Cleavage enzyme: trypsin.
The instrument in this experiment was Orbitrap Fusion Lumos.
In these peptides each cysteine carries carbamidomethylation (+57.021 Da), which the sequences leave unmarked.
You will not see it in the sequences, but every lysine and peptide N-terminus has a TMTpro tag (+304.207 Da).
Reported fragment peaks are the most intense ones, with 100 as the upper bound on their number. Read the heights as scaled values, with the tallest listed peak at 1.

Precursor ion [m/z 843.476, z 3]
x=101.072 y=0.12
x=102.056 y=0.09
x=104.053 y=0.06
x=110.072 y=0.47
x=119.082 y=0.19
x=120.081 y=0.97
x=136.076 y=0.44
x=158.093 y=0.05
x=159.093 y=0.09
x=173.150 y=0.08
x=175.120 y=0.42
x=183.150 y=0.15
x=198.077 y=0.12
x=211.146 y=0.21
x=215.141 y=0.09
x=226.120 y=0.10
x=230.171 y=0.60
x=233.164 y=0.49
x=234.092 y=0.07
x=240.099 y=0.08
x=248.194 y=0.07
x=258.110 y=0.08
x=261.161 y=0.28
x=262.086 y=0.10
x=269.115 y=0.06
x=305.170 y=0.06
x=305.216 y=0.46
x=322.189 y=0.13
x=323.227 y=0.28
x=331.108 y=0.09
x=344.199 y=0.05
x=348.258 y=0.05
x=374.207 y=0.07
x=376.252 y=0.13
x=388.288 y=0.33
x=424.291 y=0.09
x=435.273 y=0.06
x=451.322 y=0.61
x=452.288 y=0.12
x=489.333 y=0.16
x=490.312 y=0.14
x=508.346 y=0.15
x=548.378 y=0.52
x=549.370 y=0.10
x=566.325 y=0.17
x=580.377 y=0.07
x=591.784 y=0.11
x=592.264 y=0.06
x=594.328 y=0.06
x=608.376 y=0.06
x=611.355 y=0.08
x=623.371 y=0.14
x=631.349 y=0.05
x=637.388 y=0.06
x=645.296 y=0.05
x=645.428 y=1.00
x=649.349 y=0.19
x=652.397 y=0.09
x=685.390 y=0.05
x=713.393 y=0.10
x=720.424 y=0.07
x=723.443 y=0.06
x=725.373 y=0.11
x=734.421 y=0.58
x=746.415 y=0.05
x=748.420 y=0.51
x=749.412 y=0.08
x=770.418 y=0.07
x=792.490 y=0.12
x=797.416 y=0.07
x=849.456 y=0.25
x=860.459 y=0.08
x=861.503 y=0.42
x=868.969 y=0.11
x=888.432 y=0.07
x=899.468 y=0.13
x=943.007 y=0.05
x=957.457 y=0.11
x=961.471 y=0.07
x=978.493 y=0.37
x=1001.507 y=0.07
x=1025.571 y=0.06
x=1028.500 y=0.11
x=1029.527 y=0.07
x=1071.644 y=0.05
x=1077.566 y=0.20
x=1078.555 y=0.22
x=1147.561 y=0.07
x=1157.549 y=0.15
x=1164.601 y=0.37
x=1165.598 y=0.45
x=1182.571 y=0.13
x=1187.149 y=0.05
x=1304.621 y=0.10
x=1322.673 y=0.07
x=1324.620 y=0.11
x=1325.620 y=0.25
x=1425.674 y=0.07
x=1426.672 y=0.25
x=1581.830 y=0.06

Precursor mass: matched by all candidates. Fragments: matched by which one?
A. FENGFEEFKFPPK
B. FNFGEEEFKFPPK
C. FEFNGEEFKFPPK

Best fit: B
Matched b and y ion counts: 10 for A, 13 for B and 10 for C.

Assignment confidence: 99%
Peak assignments:
m/z 451.32: y1
m/z 548.38: y2
m/z 645.43: y3
m/z 792.49: y4
m/z 452.29: b1
m/z 566.33: b2
m/z 713.39: b3
m/z 770.42: b4
m/z 899.47: b5
m/z 1028.50: b6
m/z 1157.55: b7
m/z 1304.62: b8
m/z 868.97: b9 2+
m/z 860.46: b9-NH3 2+
m/z 424.29: a1
m/z 685.39: a3
m/z 102.06: immonium E
m/z 120.08: immonium F
m/z 305.22: intact tag
Further peaks fit a co-eluting peptide: AGDTVIPLYIPQCGECK/3 at m/z 843.79, with y2 611.36, b4 649.35, b5 748.42, y4 797.42, b6 861.50, b8 1071.64